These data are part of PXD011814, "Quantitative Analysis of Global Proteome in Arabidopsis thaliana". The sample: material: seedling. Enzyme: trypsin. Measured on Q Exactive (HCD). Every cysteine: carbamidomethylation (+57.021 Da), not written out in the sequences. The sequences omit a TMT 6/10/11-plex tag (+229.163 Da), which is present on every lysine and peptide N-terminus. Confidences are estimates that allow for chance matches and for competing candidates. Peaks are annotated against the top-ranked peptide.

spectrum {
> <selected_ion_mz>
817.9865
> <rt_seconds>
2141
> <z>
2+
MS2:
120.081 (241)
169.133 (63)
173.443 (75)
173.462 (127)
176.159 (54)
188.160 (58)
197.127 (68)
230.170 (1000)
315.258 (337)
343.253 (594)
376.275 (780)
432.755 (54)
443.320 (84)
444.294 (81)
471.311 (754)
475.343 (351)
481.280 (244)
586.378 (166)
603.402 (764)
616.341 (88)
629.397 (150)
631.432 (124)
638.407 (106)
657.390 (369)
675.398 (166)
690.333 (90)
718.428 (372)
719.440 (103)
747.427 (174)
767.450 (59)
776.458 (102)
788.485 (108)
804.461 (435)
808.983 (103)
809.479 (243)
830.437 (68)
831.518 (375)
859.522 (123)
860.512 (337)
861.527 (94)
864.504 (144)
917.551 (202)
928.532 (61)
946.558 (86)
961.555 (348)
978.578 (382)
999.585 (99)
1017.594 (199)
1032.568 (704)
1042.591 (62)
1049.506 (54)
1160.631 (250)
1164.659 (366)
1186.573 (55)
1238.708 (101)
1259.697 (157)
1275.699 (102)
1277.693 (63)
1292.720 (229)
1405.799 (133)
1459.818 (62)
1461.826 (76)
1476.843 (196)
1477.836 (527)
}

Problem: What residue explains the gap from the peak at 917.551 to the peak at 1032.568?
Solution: Measured gap 115.017 versus residue mass 115.027: a match to aspartate (D).

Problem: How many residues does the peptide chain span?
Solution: The peptide has 9 residues.

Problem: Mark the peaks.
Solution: 376.275 is y1 +K; 475.343 is y2 +V; 603.402 is y3 +Q; 718.428 is y4 +D; 831.518 is y5 +L; 978.578 is y6 +F; 1164.659 is y7 +W; 1292.720 is y8 +Q; 343.253 is b1 +L; 471.311 is b2 +Q; 657.390 is b3 +W; 804.461 is b4 +F; 917.551 is b5 +L; 1032.568 is b6 +D; 1160.631 is b7 +Q; 1259.697 is b8 +V; 586.378 is y3-NH3; 961.555 is y6-NH3; 481.280 is y6-NH3^2; 1275.699 is y8-NH3; 315.258 is a1; 443.320 is a2; 629.397 is a3; 776.458 is a4; 808.983 is prec-H2O^2; 809.479 is prec-NH3^2; 120.081 is imm. F; 230.170 is cleaved tag

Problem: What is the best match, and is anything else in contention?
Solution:
1) LQWFLDQVK, 0.99

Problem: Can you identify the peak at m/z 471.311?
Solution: Peak m/z 471.311 -> b2: the first 2 residues (LQ), charge 1+.

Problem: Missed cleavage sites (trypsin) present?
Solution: Missed cleavages: none.